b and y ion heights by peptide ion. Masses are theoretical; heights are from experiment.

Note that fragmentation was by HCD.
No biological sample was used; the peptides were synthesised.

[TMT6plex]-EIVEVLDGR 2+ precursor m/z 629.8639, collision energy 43
```text
232.140	100 "y2"
359.213	27 "b1"
700.408	15 "b4"
472.297	14 "b2"
175.119	12 "y1"
571.365	8 "b3"
559.320	4 "y5"
799.476	4 "b5"
347.167	3 "y3"
787.431	2 "y7"
900.515	2 "y8"
1027.587	2 "b7"
460.251	1 "y4"
688.362	1 "y6"
```

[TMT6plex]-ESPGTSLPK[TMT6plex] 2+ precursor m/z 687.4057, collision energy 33
```text
473.328	100 "y2"
446.245	56 "b2"
359.213	47 "b1"
928.567	26 "y7"
901.483	23 "b7"
788.399	14 "b6"
1015.599	13 "y8"
586.413	9 "y3"
673.445	9 "y4"
701.367	8 "b5"
376.276	6 "y1"
508.303	5 "y8^2"
600.319	4 "b4"
831.514	4 "y6"
464.787	3 "y7^2"
774.492	3 "y5"
```

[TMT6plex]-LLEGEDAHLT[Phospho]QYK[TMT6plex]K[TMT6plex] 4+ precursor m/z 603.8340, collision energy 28
```text
603.338	100 "y5^2"
604.330	55 "b9^2"
509.621	4 "y8^3"
512.831	2 "y4^2"
547.788	2 "b8^2"
886.472	2 "b6"
```

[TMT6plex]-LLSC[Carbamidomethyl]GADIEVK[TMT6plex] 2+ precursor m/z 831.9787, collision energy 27
```text
376.276	100 "y1"
343.254	99 "b1"
717.471	92 "y4"
456.338	90 "b2"
475.344	70 "y2"
946.487	61 "b7"
543.370	36 "b3"
604.387	31 "y3"
1207.619	26 "y9"
1188.613	21 "b9"
703.401	20 "b4"
960.556	18 "y7"
1320.703	17 "y10"
1120.587	12 "y8"
1287.682	11 "b10"
1059.571	10 "b8"
760.422	9 "b5"
903.535	5 "y6"
660.855	3 "y10^2"
```

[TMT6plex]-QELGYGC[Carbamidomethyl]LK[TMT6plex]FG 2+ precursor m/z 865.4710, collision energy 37
```text
487.271	100 "b2"
1130.587	69 "y8"
358.229	53 "b1"
910.502	49 "y6"
657.377	48 "b4"
600.355	47 "b3"
1037.492	42 "b7"
1372.713	42 "y10"
580.366	38 "y3"
1243.671	37 "y9"
754.421	34 "b9^2"
877.462	33 "b6"
1073.565	31 "y7"
820.440	30 "b5"
1150.576	30 "b8"
693.450	19 "y4"
853.480	18 "y5"
827.955	17 "b10^2"
```

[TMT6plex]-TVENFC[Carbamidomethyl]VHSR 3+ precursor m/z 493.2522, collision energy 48
```text
331.218	100 "b1"
559.329	87 "b3"
430.286	83 "b2"
673.372	53 "b4"
175.119	49 "y1"
399.210	47 "y3"
262.151	41 "y2"
498.278	31 "y4"
200.109	14 "y3^2"
658.309	14 "y5"
820.440	4 "b5"
805.377	2 "y6"
```

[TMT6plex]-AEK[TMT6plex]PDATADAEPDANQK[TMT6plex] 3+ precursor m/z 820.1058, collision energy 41
```text
500.297	100 "b5^2"
679.372	70 "b9^2"
376.276	35 "y1"
689.414	30 "y4"
901.494	28 "y6"
430.250	23 "b2"
504.334	20 "y2"
618.377	16 "y3"
586.340	14 "b7^2"
301.207	13 "b1"
394.258	13 "b3^2"
535.816	12 "b6^2"
714.890	11 "b10^2"
804.441	9 "y5"
999.588	9 "b5"
621.858	8 "b8^2"
779.412	8 "b11^2"
1357.736	5 "b9"
1101.574	4 "y8"
885.452	3 "b13^2"
451.251	2 "y6^2"
1030.537	2 "y7"
1070.625	2 "b6"
1216.601	2 "y9"
1557.816	2 "b11"
1171.672	1 "b7"
1287.638	1 "y10"
1428.773	1 "b10"
1459.723	1 "y12"
```

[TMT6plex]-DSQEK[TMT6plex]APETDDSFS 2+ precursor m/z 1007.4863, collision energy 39
```text
345.197	100 "b1"
837.915	56 "b11^2"
689.330	44 "b4"
780.401	30 "b10^2"
560.288	27 "b3"
672.364	27 "b8^2"
432.229	19 "b2"
1046.588	17 "b5"
1117.625	10 "b6"
722.888	8 "b9^2"
881.431	8 "b12^2"
253.118	7 "y2"
607.843	5 "b7^2"
897.347	3 "y8"
954.965	3 "b13^2"
1325.642	2 "y10"
```

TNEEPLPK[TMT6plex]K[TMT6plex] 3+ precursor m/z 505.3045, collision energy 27
```text
520.865	100 "y5^2"
415.797	28 "y3^2"
216.098	17 "b2"
649.908	17 "y7^2"
345.140	12 "b3"
585.387	12 "y6^2"
474.183	8 "b4"
472.339	4 "y4^2"
376.276	2 "y1"
830.586	1 "y3"
```

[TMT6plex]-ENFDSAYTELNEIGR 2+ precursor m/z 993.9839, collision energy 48
```text
735.351	100 "b4"
175.119	88 "y1"
359.213	88 "b1"
473.256	64 "b2"
893.420	56 "b6"
345.224	54 "y3"
822.383	54 "b5"
232.140	29 "y2"
701.394	27 "y6"
474.267	21 "y4"
620.324	20 "b3"
1056.484	14 "b7"
588.310	12 "y5"
1252.617	11 "y11"
830.437	6 "y7"
1157.531	5 "b8"
1286.574	5 "b9"
1165.585	4 "y10"
```

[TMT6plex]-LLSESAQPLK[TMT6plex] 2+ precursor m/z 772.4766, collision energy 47
```text
343.254	100 "b1"
376.276	51 "y1"
456.338	43 "b2"
586.413	39 "y3"
672.413	37 "b4"
759.445	33 "b5"
543.370	29 "b3"
489.360	12 "y2"
830.482	10 "b6"
958.541	5 "b7"
714.471	1 "y4"
785.508	1 "y5"
872.540	1 "y6"
```

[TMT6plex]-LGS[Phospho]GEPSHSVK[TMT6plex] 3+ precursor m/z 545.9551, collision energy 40
```text
562.376	100 "y3"
376.276	52 "y1"
475.344	43 "y2"
350.221	31 "y4^2"
442.264	14 "y6^2"
343.254	13 "b1"
699.435	12 "y4"
753.338	12 "b5"
393.737	7 "y5^2"
786.467	7 "y5"
400.276	4 "b2"
883.520	3 "y6"
```

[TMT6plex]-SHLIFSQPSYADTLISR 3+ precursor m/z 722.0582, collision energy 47
```text
454.261	100 "b2"
567.345	44 "b3"
317.202	22 "b1"
589.367	17 "y5"
175.119	14 "y1"
284.176	11 "b3^2"
227.634	10 "b2^2"
680.429	10 "b4"
262.151	5 "y2"
340.718	4 "b4^2"
775.431	4 "y7"
1122.579	4 "y10"
375.235	3 "y3"
488.319	3 "y4"
704.394	3 "y6"
1025.526	3 "y9"
938.494	2 "y8"
827.498	1 "b5"
```

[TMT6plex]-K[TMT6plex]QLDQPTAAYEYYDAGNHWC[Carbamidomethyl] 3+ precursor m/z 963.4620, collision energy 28
```text
472.302	100 "b4^2"
852.472	51 "b11^2"
706.419	47 "b9^2"
670.901	36 "b8^2"
536.332	32 "b5^2"
1073.049	32 "b14^2"
787.951	26 "b10^2"
934.004	25 "b12^2"
635.382	23 "b7^2"
744.288	21 "y6"
1194.100	17 "b17^2"
502.187	11 "y3"
179.048	9 "y1"
943.598	9 "b4"
1071.656	9 "b5"
1108.567	9 "b15^2"
1185.442	9 "y9"
365.128	8 "y2"
584.858	8 "b6^2"
673.251	8 "y5"
859.315	8 "y7"
1015.535	8 "b13^2"
1022.378	8 "y8"
1137.078	8 "b16^2"
587.428	6 "b1"
1314.484	6 "y10"
414.789	4 "b3^2"
616.230	4 "y4"
1262.629	4 "b18^2"
1477.548	4 "y11"
```